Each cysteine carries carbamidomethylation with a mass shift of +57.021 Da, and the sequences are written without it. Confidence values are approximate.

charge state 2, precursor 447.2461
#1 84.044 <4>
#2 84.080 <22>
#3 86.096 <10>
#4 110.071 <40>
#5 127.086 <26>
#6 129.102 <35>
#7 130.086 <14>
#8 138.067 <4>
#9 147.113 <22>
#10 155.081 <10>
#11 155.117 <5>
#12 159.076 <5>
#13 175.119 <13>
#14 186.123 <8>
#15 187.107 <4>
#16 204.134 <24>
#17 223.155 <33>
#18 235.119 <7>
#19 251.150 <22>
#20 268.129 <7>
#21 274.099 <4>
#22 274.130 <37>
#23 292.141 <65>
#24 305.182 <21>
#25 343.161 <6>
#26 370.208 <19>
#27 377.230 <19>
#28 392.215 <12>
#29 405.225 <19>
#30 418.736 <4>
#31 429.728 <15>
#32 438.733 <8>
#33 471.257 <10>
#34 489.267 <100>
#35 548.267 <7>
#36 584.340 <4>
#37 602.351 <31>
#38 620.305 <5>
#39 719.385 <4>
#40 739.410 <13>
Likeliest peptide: GPHIPSTGK, 0.99
Mods: none | Elemental formula: C39H64N12O12 | Theoretical neutral mass: 892.4767 Da | Bonds covered: 8 of 8 | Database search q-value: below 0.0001 | Neutral mass: 892.478 Da | Order not fixed by the main ion series: none
What each peak is: 84.080 [immonium K-NH3], 86.096 [immonium L/I], 110.071 [immonium H], 127.086 [a2], 129.102 [y1-H2O], 130.086 [y1-NH3], 147.113 [y1], 155.081 [b2], 159.076 [int. TG], 186.123 [y2-H2O], 187.107 [y2-NH3], 204.134 [y2], 223.155 [int. HI-CO], 235.119 [int. PH], 251.150 [int. HI], 274.130 [b3-H2O], 292.141 [b3], 305.182 [y3], 343.161 [int. PSTG], 370.208 [y7 2+], 377.230 [a4], 392.215 [y4], 405.225 [b4], 418.736 [y8 2+], 438.733 [precursor-NH3 2+], 471.257 [y5-H2O], 489.267 [y5], 584.340 [y6-H2O], 602.351 [y6], 739.410 [y7]

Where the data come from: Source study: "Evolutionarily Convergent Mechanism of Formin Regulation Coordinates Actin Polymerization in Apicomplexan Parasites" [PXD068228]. The sample was taken from Toxoplasma gondii ME49. Experimental condition: strain: ME49; extract: in-gel tryptic digest. The peptides result from digestion with trypsin. Run on Orbitrap Eclipse.